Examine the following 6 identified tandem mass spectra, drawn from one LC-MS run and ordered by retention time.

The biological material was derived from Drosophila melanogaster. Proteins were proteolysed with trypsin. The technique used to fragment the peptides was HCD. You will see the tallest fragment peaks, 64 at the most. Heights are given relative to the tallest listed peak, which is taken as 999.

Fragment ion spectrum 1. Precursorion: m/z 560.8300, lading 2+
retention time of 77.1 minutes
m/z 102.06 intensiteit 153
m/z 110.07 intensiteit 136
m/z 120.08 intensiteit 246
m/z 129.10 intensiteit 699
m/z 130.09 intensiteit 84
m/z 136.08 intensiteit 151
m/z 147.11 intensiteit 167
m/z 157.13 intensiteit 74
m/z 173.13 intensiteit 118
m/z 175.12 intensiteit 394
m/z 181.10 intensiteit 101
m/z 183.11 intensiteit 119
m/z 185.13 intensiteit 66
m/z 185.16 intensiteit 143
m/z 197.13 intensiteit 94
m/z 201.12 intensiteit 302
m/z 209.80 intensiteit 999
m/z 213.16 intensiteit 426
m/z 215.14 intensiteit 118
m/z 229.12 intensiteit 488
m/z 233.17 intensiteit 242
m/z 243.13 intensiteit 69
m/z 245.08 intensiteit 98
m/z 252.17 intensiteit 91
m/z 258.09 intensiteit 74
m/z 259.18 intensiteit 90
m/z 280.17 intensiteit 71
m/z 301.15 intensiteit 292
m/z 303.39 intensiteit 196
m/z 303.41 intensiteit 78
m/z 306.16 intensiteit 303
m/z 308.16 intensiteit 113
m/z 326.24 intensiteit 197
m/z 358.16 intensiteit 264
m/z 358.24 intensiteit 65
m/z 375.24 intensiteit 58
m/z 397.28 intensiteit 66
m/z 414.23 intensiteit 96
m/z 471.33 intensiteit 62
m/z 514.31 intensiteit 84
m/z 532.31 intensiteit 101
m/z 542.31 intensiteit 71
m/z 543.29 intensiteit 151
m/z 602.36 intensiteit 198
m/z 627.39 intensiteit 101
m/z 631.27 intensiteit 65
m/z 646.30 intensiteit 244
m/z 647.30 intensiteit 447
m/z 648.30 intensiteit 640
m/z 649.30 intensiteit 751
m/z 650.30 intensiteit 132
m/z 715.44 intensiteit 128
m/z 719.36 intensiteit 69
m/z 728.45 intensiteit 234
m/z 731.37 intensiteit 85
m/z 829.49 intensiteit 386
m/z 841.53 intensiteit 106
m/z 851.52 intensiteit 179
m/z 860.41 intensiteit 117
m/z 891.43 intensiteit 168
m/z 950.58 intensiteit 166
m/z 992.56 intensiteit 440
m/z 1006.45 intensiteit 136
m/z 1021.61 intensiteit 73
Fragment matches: imm Y (136.08), y1 (175.12), y3 (375.24), y5 (602.36), y6 (715.44), y7 (829.49), y8 (992.56)
Matches:
* KYNLNIVTR (90%)
Mods: none
Share of listed intensity explained: 14%

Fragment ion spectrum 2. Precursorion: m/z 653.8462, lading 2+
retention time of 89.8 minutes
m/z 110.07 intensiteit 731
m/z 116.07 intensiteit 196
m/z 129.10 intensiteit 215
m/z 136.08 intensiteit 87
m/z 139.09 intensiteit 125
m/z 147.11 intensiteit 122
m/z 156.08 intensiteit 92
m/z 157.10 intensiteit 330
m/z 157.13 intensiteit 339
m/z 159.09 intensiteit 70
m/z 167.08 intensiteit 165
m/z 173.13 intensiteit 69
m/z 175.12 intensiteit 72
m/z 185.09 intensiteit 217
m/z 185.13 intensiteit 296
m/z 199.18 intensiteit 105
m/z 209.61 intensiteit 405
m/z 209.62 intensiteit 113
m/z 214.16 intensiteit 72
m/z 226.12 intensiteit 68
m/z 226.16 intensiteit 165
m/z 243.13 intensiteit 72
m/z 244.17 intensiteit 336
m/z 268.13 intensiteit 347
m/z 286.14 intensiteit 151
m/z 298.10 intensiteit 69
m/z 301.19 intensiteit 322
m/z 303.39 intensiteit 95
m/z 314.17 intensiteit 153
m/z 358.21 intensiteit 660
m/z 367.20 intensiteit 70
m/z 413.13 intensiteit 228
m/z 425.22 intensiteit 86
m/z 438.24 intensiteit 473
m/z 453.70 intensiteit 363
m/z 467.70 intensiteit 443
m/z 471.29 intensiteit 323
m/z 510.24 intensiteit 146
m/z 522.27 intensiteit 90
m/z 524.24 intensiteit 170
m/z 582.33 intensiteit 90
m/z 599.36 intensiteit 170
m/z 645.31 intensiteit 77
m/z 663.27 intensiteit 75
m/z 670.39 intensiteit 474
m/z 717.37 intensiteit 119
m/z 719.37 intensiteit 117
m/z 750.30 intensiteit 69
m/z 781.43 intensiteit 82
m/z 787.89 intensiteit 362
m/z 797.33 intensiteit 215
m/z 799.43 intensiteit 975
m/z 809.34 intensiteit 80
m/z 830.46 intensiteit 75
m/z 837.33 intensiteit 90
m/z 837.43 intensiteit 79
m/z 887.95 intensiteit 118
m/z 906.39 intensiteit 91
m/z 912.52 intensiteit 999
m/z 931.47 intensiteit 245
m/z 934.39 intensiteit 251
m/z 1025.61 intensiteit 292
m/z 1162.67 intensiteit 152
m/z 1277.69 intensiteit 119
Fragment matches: imm H (110.07), y1 (116.07), imm Y (136.08), a2 (157.13), b2 (185.13), y2-H2O (226.12), b3 (314.17), y4 (438.24), y7 (717.37), y8 (830.46)
Matches:
* ALEYIAAHPPQP (99%)
Mods: none
Share of listed intensity explained: 18%

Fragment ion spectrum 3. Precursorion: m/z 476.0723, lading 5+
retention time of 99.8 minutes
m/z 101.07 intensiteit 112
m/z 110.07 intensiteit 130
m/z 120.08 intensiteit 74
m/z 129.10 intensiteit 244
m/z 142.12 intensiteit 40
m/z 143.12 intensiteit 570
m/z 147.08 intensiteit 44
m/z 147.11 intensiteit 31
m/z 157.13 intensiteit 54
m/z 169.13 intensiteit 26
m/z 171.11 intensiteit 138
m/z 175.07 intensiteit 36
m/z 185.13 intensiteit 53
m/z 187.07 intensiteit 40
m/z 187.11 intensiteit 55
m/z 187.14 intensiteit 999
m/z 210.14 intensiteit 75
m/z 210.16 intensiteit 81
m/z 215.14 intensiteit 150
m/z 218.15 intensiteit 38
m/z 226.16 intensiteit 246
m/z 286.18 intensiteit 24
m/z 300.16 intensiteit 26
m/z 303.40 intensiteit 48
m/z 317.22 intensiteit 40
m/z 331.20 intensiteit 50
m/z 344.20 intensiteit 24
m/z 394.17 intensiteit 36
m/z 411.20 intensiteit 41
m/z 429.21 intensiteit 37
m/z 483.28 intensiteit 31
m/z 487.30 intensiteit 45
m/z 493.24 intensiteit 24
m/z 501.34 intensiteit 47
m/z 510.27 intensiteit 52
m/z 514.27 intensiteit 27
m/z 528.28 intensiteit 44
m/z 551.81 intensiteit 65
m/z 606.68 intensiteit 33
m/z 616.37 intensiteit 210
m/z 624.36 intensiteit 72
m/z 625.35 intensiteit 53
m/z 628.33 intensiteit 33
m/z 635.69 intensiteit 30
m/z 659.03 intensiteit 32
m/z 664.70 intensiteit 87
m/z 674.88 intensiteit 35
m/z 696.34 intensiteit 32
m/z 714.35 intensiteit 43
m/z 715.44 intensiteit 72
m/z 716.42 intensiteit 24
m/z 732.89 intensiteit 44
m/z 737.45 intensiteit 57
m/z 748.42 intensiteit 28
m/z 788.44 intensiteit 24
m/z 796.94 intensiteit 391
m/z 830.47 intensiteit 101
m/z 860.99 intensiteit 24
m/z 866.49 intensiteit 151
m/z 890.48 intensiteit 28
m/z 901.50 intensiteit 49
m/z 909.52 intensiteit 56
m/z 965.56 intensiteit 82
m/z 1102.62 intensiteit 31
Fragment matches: imm H (110.07), imm F (120.08), y1-H2O (129.10), int. AV-CO (143.12), int. SS-CO (147.08), y1 (147.11), int. LA-CO (157.13), int. AV (171.11), int. SS (175.07), int. LA (185.13), int. VS (187.11), a2 (187.14), b2 (215.14), int. PK (226.16), b3 (286.18), y3 (331.20), int. PFV (344.20), y8++ (483.28), y4 (487.30), y9++ (551.81), y15+++ (606.68), y5 (624.36), y10++ (625.35), int. PFVFH (628.33), y16+++ (635.69), y17+++ (664.70), y11++ (674.88), int. PKPFVF (716.42), y6 (737.45), y12++ (748.42), y13-NH3++ (788.44), y13++ (796.94), y14++ (860.99), y7 (866.49), y15++ (909.52), y8 (965.56), y9 (1102.62)
Matches:
* TLAVSSPKPFVFHVELHRPSK (99%)
Mods: none
Share of listed intensity explained: 75%
Probable second peptide in the scan: QAGATVADVDALVAK [z=3] - y2 (218.15), y3 (317.22), b5 (429.21), y5 (501.34), b6 (528.28), y6 (616.37), b8 (714.35), y7 (715.44), y8 (830.47), y9 (901.50)

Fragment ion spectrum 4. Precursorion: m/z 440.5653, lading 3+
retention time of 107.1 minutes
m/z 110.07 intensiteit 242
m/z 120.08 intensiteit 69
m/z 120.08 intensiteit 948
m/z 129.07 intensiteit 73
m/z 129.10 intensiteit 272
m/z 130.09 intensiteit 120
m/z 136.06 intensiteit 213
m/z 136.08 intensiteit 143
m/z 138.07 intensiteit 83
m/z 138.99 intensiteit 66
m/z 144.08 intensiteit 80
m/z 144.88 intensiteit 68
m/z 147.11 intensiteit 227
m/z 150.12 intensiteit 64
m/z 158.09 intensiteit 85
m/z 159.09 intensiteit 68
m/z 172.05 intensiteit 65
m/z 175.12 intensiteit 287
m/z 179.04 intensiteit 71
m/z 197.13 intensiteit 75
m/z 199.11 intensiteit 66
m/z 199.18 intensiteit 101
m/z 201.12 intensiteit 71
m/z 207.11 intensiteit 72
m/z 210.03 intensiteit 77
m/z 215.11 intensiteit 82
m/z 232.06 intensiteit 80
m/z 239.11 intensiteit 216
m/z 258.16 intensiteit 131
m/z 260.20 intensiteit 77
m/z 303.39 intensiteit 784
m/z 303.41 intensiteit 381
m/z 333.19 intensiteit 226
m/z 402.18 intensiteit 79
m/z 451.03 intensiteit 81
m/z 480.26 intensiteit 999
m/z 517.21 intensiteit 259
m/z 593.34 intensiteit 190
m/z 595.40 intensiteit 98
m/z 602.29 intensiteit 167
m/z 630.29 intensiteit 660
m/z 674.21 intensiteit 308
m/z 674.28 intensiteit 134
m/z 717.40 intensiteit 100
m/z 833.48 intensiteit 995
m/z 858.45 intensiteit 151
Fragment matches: imm H (110.07), imm F (120.08), imm Y (136.08), y1-NH3 (158.09), y1 (175.12), y2-NH3 (215.11), b2 (239.11), y3 (333.19), b3 (402.18), y4 (480.26), b4 (517.21), y5 (593.34), a5 (602.29), b5 (630.29)
Matches:
* THYDLPIFTGR (99%)
Mods: none
Share of listed intensity explained: 46%

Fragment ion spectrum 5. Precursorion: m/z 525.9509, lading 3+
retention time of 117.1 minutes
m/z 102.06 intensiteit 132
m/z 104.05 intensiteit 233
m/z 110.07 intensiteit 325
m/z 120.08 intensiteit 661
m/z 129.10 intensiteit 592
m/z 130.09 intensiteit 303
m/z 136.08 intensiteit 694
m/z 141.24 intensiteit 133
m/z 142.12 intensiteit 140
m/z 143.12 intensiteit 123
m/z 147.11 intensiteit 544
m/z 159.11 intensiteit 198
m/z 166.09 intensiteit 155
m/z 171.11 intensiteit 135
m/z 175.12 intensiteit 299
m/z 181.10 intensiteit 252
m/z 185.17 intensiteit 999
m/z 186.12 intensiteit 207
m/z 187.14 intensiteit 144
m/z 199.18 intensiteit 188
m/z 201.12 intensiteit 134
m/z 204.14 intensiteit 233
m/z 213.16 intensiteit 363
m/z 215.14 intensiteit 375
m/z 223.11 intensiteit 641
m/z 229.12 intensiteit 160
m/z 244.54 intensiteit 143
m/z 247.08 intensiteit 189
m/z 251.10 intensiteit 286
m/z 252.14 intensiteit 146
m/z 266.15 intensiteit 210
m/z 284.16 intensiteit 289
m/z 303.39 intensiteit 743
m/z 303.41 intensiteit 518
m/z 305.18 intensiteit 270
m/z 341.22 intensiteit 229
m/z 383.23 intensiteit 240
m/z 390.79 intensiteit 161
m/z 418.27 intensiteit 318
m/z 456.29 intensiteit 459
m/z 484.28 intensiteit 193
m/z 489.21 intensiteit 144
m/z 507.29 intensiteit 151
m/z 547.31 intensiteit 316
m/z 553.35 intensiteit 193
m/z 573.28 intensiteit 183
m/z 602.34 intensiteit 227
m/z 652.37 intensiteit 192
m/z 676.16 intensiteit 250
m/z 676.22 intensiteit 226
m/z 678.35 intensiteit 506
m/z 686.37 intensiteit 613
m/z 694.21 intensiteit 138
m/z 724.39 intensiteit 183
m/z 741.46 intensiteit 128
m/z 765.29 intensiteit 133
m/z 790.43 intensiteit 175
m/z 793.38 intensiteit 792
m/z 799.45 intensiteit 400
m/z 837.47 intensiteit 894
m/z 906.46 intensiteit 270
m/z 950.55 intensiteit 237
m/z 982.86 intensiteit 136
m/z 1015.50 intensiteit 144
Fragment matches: imm E (102.06), imm M (104.05), y1-H2O (129.10), y1-NH3 (130.09), y1 (147.11), y2-H2O (186.12), a2 (187.14), y4-NH3++ (201.12), y2 (204.14), b2 (215.14), b3-H2O (284.16), y3 (305.18), b4-H2O (383.23), y4 (418.27), int. LDME (489.21), y5 (547.31), b7-H2O (652.37), y6 (678.35), y7 (793.38), y8 (906.46)
Matches:
* LTSVPTALDMELTGK (99%)
Mods: none
Share of listed intensity explained: 32%

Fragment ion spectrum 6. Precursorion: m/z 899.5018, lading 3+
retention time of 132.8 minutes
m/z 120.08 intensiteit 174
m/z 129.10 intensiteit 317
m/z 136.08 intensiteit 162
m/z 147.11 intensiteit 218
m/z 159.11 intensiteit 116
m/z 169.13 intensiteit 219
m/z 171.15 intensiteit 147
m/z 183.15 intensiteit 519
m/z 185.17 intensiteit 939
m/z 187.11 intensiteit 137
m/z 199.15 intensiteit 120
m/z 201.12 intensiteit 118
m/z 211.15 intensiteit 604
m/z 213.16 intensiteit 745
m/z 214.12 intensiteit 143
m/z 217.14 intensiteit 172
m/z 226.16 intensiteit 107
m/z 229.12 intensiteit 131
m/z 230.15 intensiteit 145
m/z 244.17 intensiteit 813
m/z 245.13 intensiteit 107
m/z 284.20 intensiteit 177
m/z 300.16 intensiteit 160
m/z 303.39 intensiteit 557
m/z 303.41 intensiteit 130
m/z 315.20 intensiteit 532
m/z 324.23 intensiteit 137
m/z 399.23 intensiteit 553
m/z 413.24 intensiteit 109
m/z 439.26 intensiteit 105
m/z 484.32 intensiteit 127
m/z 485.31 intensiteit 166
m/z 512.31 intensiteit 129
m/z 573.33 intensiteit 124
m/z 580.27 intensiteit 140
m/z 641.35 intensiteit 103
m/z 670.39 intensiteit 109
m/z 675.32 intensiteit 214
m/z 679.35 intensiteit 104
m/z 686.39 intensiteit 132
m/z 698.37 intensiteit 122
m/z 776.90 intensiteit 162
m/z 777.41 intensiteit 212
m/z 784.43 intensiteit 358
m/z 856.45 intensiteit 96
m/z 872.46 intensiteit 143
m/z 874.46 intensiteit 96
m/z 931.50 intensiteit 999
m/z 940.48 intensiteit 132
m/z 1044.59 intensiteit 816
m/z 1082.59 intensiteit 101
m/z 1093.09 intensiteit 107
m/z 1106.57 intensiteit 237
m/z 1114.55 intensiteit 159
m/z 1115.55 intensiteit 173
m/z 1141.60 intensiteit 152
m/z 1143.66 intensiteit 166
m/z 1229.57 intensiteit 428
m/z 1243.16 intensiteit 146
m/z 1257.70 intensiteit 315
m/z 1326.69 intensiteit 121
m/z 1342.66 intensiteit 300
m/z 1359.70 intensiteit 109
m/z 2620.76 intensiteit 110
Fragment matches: imm F (120.08), y1-H2O (129.10), y1 (147.11), a2 (185.17), int. VT (201.12), b2 (213.16), int. NV (214.12), y2-H2O (226.16), int. DI (229.12), int. TK (230.15), y2 (244.17), b3 (284.20), int. ADI (300.16), y3 (315.20), b4 (399.23), a5 (484.32), y5 (485.31), b5 (512.31), b6 (641.35), y7 (670.39), b7 (698.37), b15++ (777.41), y8 (784.43), y9 (931.50), y10 (1044.59), y21++ (1093.09), y11 (1143.66), y12 (1257.70), b13 (1326.69)
Matches:
* LVADIEGVTKDQGLNVLFNNAGIAPK (90%)
Mods: none
Share of listed intensity explained: 58%